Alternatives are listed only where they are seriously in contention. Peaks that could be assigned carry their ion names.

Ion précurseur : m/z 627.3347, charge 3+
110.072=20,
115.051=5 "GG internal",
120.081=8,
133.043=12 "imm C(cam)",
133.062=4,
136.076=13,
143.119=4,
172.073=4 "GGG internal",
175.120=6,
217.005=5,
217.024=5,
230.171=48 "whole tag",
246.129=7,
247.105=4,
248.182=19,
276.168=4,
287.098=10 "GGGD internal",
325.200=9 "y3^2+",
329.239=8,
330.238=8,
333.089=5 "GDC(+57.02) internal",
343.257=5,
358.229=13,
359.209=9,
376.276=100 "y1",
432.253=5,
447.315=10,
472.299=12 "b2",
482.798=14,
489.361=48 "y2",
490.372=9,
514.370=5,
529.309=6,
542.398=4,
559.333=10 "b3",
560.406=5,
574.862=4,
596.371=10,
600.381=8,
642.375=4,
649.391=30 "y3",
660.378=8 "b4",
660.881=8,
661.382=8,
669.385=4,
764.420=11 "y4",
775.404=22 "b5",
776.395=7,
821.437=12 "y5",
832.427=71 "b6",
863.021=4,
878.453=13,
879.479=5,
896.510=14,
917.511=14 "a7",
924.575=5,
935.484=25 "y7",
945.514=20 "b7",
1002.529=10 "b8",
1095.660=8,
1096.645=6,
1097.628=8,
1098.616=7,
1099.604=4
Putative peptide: (+229.16)-EISTDGLGGGDC(+57.02)LK(+229.16)
Posterior probability: 99%
Molecular formula: C73[13C]8H136N18[15N]2O28S
Calculated monoisotopic mass: 1878.9763 Da
Mass error: +3.2 ppm
Explained intensity: 60%
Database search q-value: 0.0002
Protein: 1-acyl-sn-glycerol-3-phosphate acyltransferase (Agpat1, F7EQT9)
Organism: Rattus norvegicus

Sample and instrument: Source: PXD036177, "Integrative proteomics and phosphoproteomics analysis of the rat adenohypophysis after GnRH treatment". Sample: Rattus norvegicus. Sample details: material: adenohypophysis; multiplexed conditions: negative control and GnRH (gonadorelin) treated. For digestion, trypsin was used. The instrument in this experiment was Q Exactive HF; ions were fragmented by HCD.